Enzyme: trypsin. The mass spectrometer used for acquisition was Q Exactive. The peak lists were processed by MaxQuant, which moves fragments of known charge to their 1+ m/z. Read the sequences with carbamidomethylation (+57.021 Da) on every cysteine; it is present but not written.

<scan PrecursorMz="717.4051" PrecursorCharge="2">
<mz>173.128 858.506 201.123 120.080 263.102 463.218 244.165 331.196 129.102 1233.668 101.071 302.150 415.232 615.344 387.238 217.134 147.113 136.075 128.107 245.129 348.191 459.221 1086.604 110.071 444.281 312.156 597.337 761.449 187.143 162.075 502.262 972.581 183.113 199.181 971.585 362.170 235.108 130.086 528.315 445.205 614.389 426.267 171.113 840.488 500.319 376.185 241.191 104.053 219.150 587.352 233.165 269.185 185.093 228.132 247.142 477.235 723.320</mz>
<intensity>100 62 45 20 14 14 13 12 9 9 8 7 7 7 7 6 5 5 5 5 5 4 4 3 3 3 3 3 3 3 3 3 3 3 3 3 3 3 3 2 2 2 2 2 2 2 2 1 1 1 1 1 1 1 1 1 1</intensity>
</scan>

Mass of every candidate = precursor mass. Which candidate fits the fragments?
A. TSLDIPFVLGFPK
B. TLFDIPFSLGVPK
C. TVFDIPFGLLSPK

C: TVFDIPFGLLSPK.

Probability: 99%
Annotated peaks: 147.113 (y1); 244.165 (y2); 331.196 (y3); 444.281 (y4); 614.389 (y6); 761.449 (y7); 858.506 (y8); 971.585 (y9); 1086.604 (y10); 1233.668 (y11); 201.123 (b2); 348.191 (b3); 463.218 (b4); 129.102 (y1-H2O); 130.086 (y1-NH3); 426.267 (y4-H2O); 840.488 (y8-H2O); 183.113 (b2-H2O); 445.205 (b4-H2O); 173.128 (a2); 171.113 (internal-GL); 185.093 (internal-SP); 217.134 (internal-PF-CO); 219.150 (internal-VF-CO); 235.108 (internal-FD-CO); 245.129 (internal-PF); 247.142 (internal-VF); 263.102 (internal-FD); 302.150 (internal-PFG); 362.170 (internal-VFD); 376.185 (internal-FDI); 415.232 (internal-IPFG); 528.315 (internal-PFGLL); 615.344 (internal-PFGLLS); 120.080 (imm. F); 972.581 (y9 M+1)